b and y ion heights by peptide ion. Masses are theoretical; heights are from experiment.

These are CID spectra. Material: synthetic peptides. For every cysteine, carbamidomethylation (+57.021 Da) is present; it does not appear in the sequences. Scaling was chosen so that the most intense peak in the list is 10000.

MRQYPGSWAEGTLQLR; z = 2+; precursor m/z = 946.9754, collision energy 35
288.15/750 b_2+
288.20/750 y_2+
416.21/865 b_3+
416.26/865 y_3+
444.25/155 y_8++
503.73/94 b_8++
529.35/383 y_4+
537.29/137 y_9++
539.25/180 b_9++
579.27/1774 b_4+
609.32/176 y_11++
630.39/500 y_5+
632.28/137 b_11++
657.84/692 y_12++
676.32/242 b_5+
682.81/404 b_12++
687.41/7319 y_6+
733.35/417 b_6+
739.35/585 b_13++
739.38/585 y_13++
803.38/705 b_14++
803.40/705 y_14++
816.46/1836 y_7+
820.38/756 b_7+
859.92/178 b_15++
881.46/618 y_15++
887.49/1948 y_8+
1006.46/903 b_8+
1073.57/1262 y_9+
1077.49/1372 b_9+
1160.61/869 y_10+
1206.54/6641 b_10+
1217.63/1371 y_11+
1263.56/494 b_11+
1314.68/10000 y_12+
1364.61/569 b_12+
1477.69/3230 b_13+
1477.74/3230 y_13+
1605.75/2756 b_14+
1605.80/2756 y_14+
1718.83/1835 b_15+

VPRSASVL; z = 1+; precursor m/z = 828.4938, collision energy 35
318.20/759 y_3+
353.23/1665 b_3+
389.24/55 y_4+
440.26/729 b_4+
476.27/744 y_5+
511.30/577 b_5+
598.33/1476 b_6+
632.37/10000 y_6+
697.40/6777 b_7+
729.43/1459 y_7+

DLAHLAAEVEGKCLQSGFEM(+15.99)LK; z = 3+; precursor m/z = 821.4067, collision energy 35
260.20/175 y_2+
300.16/36 b_3+
311.17/81 b_6++
342.18/114 y_5++
370.69/70 y_6++
407.23/360 y_3+
411.21/285 b_8++
414.20/158 y_7++
437.21/1180 b_4+
478.23/239 y_8++
525.27/172 b_10++
534.77/34 y_9++
536.27/571 y_4+
550.30/2961 b_5+
553.78/131 b_11++
614.79/238 y_10++
621.34/1915 b_6+
678.84/764 y_11++
683.34/782 y_5+
692.37/1154 b_7+
697.84/391 b_13++
707.35/2820 y_12++
740.36/1808 y_6+
754.38/770 b_14++
771.87/576 y_13++
827.40/656 y_7+
861.93/719 b_16++
885.92/739 y_15++
890.44/640 b_17++
920.48/1533 b_9+
921.44/3960 y_16++
955.46/1333 y_8+
956.96/10000 y_17++
1013.50/4702 y_18++
1028.49/446 b_19++
1049.53/1208 b_10+
1068.54/1274 y_9+
1082.03/2114 y_19++
1106.55/651 b_11+
1117.55/1425 y_20++
1158.55/268 b_21++
1228.57/1638 y_10+
1234.64/802 b_12+
1356.67/64 y_11+
1413.69/160 y_12+
1507.76/24 b_14+
1542.73/132 y_13+
1635.82/76 b_15+
1779.87/29 b_17+

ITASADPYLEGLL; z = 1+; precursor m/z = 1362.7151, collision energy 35
431.25/36 y_4+
444.25/25 b_5+
544.33/225 y_5+
559.27/113 b_6+
656.33/31 b_7+
707.40/75 y_6+
804.45/4900 y_7+
819.39/1315 b_8+
919.48/611 y_8+
932.47/1604 b_9+
990.51/270 y_9+
1061.52/4180 b_10+
1077.55/348 y_10+
1118.54/2168 b_11+
1148.58/674 y_11+
1231.62/10000 b_12+
1249.63/283 y_12+

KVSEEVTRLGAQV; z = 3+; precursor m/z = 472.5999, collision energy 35
158.10/18 b_3++
228.17/764 b_2+
246.14/706 y_2+
287.15/281 b_5++
315.20/86 b_3+
317.18/1237 y_3+
322.20/63 y_6++
336.68/1860 b_6++
372.72/498 y_7++
374.20/621 y_4+
387.21/1086 b_7++
422.26/347 y_8++
444.25/812 b_4+
465.26/782 b_8++
486.78/181 y_9++
487.29/1086 y_5+
521.80/2471 b_9++
550.31/6440 b_10++
551.30/5254 y_10++
573.29/3372 b_5+
585.83/10000 b_11++
594.81/3259 y_11++
643.39/458 y_6+
644.35/352 y_12++
672.36/1405 b_6+
744.44/1009 y_7+
773.40/128 b_7+
843.50/60 y_8+
929.51/24 b_8+
972.55/11 y_9+
1042.59/13 b_9+
1099.61/3 b_10+
1101.59/4 y_10+
1170.65/38 b_11+
1188.62/2 y_11+

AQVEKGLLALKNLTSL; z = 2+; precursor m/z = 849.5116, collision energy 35
299.17/704 b_3+
320.18/285 y_3+
420.25/19 b_8++
428.21/1351 b_4+
430.27/39 y_8++
433.27/133 y_4+
455.77/95 b_9++
486.81/91 y_9++
512.31/237 b_10++
543.35/57 y_10++
547.31/520 y_5+
556.31/667 b_5+
571.86/147 y_11++
576.36/267 b_11++
613.33/1028 b_6+
633.38/1677 b_12++
635.91/613 y_12++
675.40/6904 y_6+
689.92/2203 b_13++
700.43/684 y_13++
726.41/4504 b_7+
740.45/3508 b_14++
749.96/1460 y_14++
783.96/2585 b_15++
788.49/4434 y_7+
813.99/450 y_15++
839.50/1859 b_8+
859.52/4360 y_8+
910.54/5220 b_9+
972.61/3584 y_9+
1023.62/10000 b_10+
1085.69/952 y_10+
1142.71/5303 y_11+
1151.71/3455 b_11+
1265.76/624 b_12+
1270.81/1934 y_12+
1378.84/1208 b_13+
1399.85/983 y_13+
1479.89/211 b_14+
1498.92/679 y_14+
1566.92/5 b_15+
1626.98/2 y_15+

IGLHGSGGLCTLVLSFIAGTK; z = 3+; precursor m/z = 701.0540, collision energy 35
211.13/8 b_4++
239.64/12 b_5++
245.16/24 y_5++
248.16/82 y_2+
283.16/11 b_6++
284.20/38 b_3+
305.18/981 y_3+
311.67/19 b_7++
318.69/7 y_6++
340.18/54 b_8++
362.21/31 y_7++
376.22/914 y_4+
396.72/130 b_9++
418.75/206 y_8++
421.26/105 b_4+
468.28/399 y_9++
476.74/564 b_10++
478.28/99 b_5+
489.30/1031 y_5+
565.31/1558 b_6+
575.35/4316 y_11++
622.33/120 b_7+
633.34/6660 b_13++
636.37/3125 y_6+
679.35/506 b_8+
689.88/2078 b_14++
711.90/94 y_13++
723.40/5835 y_7+
740.42/54 y_14++
768.93/64 y_15++
792.44/988 b_9+
806.93/554 b_16++
812.44/61 y_16++
836.49/10000 y_8+
840.95/255 y_17++
909.48/80 y_18++
935.56/7158 y_9+
952.47/560 b_10+
966.02/23 y_19++
978.02/1688 b_20++
994.54/50 y_20++
1048.64/1455 y_10+
1053.51/953 b_11+
1149.69/668 y_11+
1166.60/570 b_12+
1265.67/271 b_13+
1309.72/41 y_12+
1378.75/21 b_14+
1422.80/3 y_13+
1465.78/5 b_15+